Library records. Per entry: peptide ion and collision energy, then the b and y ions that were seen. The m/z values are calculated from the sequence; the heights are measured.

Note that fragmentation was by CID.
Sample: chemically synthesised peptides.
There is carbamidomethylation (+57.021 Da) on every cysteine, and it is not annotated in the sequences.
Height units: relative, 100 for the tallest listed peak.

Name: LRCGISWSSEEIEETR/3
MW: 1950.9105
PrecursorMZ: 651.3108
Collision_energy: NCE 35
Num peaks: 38
244.126 4 b4^2
270.192 6 b2
276.167 31 y2
324.172 5 y5^2
388.693 6 y6^2
405.209 44 y3
430.223 4 b3
437.224 24 b7^2
453.214 5 y7^2
480.740 30 b8^2
487.245 9 b4
496.730 10 y8^2
524.256 9 b9^2
534.252 100 y4
540.246 18 y9^2
588.777 49 b10^2
600.329 25 b5
633.286 91 y10^2
647.336 14 y5
676.802 21 y11^2
687.361 15 b6
709.840 51 b12^2
733.344 2 y12^2
761.855 5 y13^2
774.362 41 b13^2
776.378 75 y6
838.883 43 b14^2
841.870 8 y14^2
873.440 26 b7
889.407 16 b15^2
905.421 25 y7
919.921 2 y15^2
960.472 21 b8
992.453 32 y8
1047.504 6 b9
1079.485 21 y9
1176.547 8 b10
1305.589 4 b11

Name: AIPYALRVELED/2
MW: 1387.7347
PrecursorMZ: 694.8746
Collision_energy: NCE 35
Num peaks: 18
263.087 1 y2
376.171 3 y3
505.214 2 y4
516.282 1 b5
563.835 2 b10^2
602.814 100 y10^2
604.282 7 y5
628.356 9 b11^2
629.366 10 b6
659.356 2 y11^2
760.384 2 y6
785.467 4 b7
873.468 2 y7
884.535 3 b8
944.505 2 y8
1013.578 9 b9
1126.662 5 b10
1204.621 4 y10

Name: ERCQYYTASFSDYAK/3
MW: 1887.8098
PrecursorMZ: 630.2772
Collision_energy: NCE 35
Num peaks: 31
369.155 12 b5^2
381.213 10 y3
409.190 7 y7^2
444.709 12 y8^2
446.182 5 b3
450.687 43 b6^2
495.232 14 y9^2
496.240 24 y4
501.211 57 b7^2
536.729 100 b8^2
574.240 12 b4
576.764 17 y10^2
580.245 64 b9^2
583.272 52 y5
653.780 24 b10^2
658.296 2 y11^2
697.296 26 b11^2
730.341 57 y6
737.304 19 b5
754.809 2 b12^2
802.340 2 y13^2
817.373 100 y7
836.341 10 b13^2
871.859 14 b14^2
880.391 2 y14^2
888.410 38 y8
900.367 19 b6
989.457 31 y9
1001.415 7 b7
1072.452 5 b8
1152.521 5 y10

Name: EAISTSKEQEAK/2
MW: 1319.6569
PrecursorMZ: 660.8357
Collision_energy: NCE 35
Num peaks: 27
201.087 14 b2
218.150 26 y2
314.171 7 b3
347.193 4 y3
359.193 1 b7^2
366.698 2 y6^2
401.203 2 b4
460.738 6 y8^2
475.251 23 y4
487.743 4 b9^2
502.251 5 b5
504.254 47 y9^2
552.264 1 b10^2
560.796 100 y10^2
587.783 9 b11^2
589.283 3 b6
596.314 45 y11^2
604.294 30 y5
732.389 17 y6
819.421 44 y7
846.420 9 b8
920.468 31 y8
974.479 10 b9
1007.500 55 y9
1103.521 32 b10
1120.584 4 y10
1174.559 15 b11

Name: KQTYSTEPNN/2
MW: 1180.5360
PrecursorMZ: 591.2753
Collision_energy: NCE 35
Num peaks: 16
257.161 1 b2
344.156 52 y3
358.208 3 b3
419.701 1 b7^2
473.199 6 y4
521.272 16 b4
525.249 10 b9^2
574.247 23 y5
608.304 7 b5
661.279 12 y6
709.352 9 b6
824.342 4 y7
838.394 100 b7
925.390 3 y8
1049.490 1 b9
1053.448 2 y9

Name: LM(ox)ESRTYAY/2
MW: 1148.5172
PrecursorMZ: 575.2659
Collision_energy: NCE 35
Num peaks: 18
182.081 15 y1
253.118 22 y2
261.127 10 b2
390.169 6 b3
416.182 4 y3
449.210 18 b7^2
477.201 3 b4
484.729 100 b8^2
517.229 4 y4
518.724 9 y8^2
633.302 11 b5
673.330 3 y5
734.350 10 b6
760.362 16 y6
889.405 71 y7
897.413 60 b7
968.451 62 b8
1036.440 4 y8

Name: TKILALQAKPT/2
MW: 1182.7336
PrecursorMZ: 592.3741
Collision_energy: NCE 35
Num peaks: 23
217.118 41 y2
230.150 11 b2
343.234 11 b3
345.213 6 y3
384.753 2 b7^2
416.250 6 y4
421.261 1 y8^2
456.318 14 b4
477.803 2 y9^2
484.319 3 b9^2
527.355 16 b5
532.845 30 b10^2
541.850 6 y10^2
544.309 15 y5
640.439 17 b6
657.393 16 y6
728.430 18 y7
768.498 13 b7
839.535 21 b8
841.514 30 y8
954.598 32 y9
967.630 100 b9
1064.683 1 b10

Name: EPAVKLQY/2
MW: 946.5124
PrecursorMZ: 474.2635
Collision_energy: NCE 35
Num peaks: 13
182.081 100 y1
276.163 2 y4^2
310.140 19 y2
361.216 28 y6^2
383.727 26 b7^2
397.208 2 b4
409.742 9 y7^2
423.224 14 y3
551.319 49 y4
638.387 7 b6
650.387 7 y5
721.424 9 y6
766.446 26 b7

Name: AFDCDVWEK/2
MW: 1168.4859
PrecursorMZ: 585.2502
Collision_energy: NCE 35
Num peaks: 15
219.113 17 b2
276.155 6 y2
334.140 9 b3
462.235 23 y3
476.197 11 y7^2
494.170 2 b4
549.732 16 y8^2
561.303 8 y4
609.197 5 b5
676.330 11 y5
708.266 14 b6
836.361 21 y6
894.345 7 b7
951.388 100 y7
1023.388 9 b8